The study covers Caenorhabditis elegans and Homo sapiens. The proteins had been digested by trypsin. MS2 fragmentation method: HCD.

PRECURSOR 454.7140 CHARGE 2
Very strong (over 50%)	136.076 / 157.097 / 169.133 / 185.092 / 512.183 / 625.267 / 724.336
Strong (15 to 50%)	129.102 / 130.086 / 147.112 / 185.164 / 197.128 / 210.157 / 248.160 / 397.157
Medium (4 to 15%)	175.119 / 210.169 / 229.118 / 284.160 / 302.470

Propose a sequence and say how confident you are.
- SPVIDC[Methylthio]TK (secure)

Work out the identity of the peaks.
129.102 = y1-H2O, 130.086 = y1-NH3, 147.112 = y1, 157.097 = a2, 169.133 = internal PV-CO, 185.092 = b2, 197.128 = internal PV, 229.118 = internal ID, 248.160 = y2, 284.160 = b3, 397.157 = y3, 512.183 = y4, 625.267 = y5, 724.336 = y6

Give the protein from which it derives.
Large ribosomal subunit protein uL15 (rpl-27a, Q9BKU5, Caenorhabditis elegans), residues 95 to 102.

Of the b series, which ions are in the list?
b2 and b3.